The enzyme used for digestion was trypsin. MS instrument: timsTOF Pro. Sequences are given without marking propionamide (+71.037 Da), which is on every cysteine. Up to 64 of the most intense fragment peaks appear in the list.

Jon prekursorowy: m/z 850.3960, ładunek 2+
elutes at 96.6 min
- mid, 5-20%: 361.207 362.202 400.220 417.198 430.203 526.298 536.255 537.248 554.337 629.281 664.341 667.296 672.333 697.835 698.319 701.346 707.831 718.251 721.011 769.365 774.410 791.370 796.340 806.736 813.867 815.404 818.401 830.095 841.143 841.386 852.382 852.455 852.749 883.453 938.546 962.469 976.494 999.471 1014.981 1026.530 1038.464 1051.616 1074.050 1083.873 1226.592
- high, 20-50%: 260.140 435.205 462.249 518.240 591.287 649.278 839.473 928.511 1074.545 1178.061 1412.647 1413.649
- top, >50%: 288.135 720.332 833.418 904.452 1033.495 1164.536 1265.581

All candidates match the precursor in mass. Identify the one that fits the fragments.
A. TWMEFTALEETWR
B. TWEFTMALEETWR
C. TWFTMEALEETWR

Candidate C. Count of matched b and y ions: 8 for A, 9 for B and 14 for C.

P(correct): 0.99
Ion assignments: [(260.140, "a2"), (288.135, "b2"), (417.198, "b3-H2O"), (435.205, "b3"), (462.249, "y3"), (518.240, "b4-H2O"), (536.255, "b4"), (591.287, "y4"), (649.278, "b5-H2O"), (667.296, "b5"), (697.835, "y11-H2O++"), (698.319, "y11-NH3++"), (720.332, "y5"), (791.370, "y12-NH3++"), (796.340, "b6"), (815.404, "y6-H2O"), (833.418, "y6"), (841.386, "precursor-H2O++"), (904.452, "y7"), (1033.495, "y8"), (1164.536, "y9"), (1265.581, "y10"), (1412.647, "y11"), (1413.649, "y11 isotope")]